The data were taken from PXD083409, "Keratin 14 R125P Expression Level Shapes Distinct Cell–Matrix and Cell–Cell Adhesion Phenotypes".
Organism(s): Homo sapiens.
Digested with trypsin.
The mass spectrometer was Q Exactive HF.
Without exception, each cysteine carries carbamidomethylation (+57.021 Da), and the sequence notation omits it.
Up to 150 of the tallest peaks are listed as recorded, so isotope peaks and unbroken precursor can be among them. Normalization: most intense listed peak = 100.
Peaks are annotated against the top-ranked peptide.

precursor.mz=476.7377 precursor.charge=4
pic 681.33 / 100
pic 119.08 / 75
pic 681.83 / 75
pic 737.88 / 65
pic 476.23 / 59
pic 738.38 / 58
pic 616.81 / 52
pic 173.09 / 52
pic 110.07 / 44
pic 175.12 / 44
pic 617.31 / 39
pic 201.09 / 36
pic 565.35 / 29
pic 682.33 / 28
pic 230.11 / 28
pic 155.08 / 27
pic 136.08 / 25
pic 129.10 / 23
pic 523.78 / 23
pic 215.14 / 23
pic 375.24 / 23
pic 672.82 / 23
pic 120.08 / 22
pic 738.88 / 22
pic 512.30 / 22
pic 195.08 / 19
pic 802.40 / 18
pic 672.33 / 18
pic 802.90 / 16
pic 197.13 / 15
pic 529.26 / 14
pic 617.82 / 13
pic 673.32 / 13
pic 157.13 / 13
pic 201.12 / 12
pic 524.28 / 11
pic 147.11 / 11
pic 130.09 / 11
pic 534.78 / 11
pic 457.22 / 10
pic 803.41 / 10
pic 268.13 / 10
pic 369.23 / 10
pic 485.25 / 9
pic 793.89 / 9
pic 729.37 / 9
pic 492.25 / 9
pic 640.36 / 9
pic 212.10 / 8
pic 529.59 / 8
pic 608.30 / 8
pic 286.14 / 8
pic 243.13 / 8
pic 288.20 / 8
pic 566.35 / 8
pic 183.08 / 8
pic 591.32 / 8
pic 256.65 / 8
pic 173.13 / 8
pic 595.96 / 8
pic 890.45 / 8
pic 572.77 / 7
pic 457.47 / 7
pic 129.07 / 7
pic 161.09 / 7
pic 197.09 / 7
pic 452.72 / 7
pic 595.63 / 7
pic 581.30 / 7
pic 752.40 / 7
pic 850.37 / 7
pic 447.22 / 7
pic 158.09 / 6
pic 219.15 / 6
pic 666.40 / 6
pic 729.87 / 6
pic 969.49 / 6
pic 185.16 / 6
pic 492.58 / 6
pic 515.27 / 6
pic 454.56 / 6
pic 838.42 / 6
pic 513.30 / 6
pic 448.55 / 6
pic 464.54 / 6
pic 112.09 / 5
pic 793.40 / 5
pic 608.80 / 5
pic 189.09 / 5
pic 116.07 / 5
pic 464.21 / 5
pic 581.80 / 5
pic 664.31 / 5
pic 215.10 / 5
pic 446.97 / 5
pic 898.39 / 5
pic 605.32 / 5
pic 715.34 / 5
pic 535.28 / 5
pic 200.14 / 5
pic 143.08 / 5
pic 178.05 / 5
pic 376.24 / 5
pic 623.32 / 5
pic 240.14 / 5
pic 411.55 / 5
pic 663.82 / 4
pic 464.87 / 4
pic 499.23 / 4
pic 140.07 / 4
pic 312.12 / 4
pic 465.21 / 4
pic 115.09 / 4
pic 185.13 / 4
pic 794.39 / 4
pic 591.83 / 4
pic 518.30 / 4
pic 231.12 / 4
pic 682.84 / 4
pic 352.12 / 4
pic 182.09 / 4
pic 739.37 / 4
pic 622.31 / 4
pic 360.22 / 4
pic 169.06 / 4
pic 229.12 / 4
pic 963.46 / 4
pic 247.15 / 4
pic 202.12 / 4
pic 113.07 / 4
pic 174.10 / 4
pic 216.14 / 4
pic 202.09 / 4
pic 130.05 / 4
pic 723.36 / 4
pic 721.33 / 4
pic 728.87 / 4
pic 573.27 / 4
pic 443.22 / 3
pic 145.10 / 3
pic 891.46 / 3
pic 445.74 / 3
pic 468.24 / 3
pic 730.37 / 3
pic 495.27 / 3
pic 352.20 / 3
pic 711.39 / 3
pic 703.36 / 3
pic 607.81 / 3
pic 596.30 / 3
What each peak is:
ion	m/z
y1	175.12
y2	288.20
y3	375.24
y4	512.30
y4(2+)	256.65
y5	640.36
y7	890.45
y8(2+)	523.78
y9(2+)	581.30
y10(2+)	616.81
y10(3+)	411.55
y11(2+)	681.33
y11(3+)	454.56
y12(2+)	737.88
y12(3+)	492.25
y13(2+)	802.40
b2	230.11
y1-NH3	158.09
y4-NH3	495.27
y8-NH3(2+)	515.27
y10-H2O(2+)	607.81
y10-NH3(2+)	608.30
y11-NH3(2+)	672.82
y12-H2O(2+)	728.87
y12-NH3(2+)	729.37
y13-H2O(2+)	793.40
y13-NH3(2+)	793.89
b2-H2O	212.10
a2	202.12
internal AE-CO	173.09
internal SL-CO	173.13
internal AE-H2O	183.08
internal AE	201.09
internal SL	201.12
internal EI-CO	215.14
internal EI	243.13
internal AEIE	443.22
imm. H	110.07
imm. R-NH3	112.09
imm. Y	136.08
internal AE-CO isotope	174.10
internal AE isotope	202.09
internal EI-CO isotope	216.14
b2 isotope	231.12
y3 isotope	376.24
y12(3+) isotope	492.58
y4 isotope	513.30
y8(2+) isotope	524.28
y9(2+) isotope	581.80
y10(2+) isotope	617.31
y10(2+) 2nd isotope	617.82
y11-NH3(2+) isotope	673.32
y11(2+) isotope	681.83
y11(2+) 2nd isotope	682.33
y11(2+) 3rd isotope	682.84
y12-NH3(2+) isotope	729.87
y12-NH3(2+) 2nd isotope	730.37
y12(2+) isotope	738.38
y12(2+) 2nd isotope	738.88
y12(2+) 3rd isotope	739.37
y13-NH3(2+) isotope	794.39
y13(2+) isotope	802.90
y7 isotope	891.46
Shortlist:
- TQAEIEADRSYQHSLR	99%
Molecular formula: C79H126N26O29; Error: +1.7 ppm; Matched intensity: 59%; Bond coverage: 13 of 15; Source protein: Laminin subunit gamma-2 (LAMC2, Q13753); Taxon: Homo sapiens; Measured neutral mass: 1902.922 Da; Peptide ends: one end was not made by the enzyme; Order taken from the database: T1-Q2, S10-Y11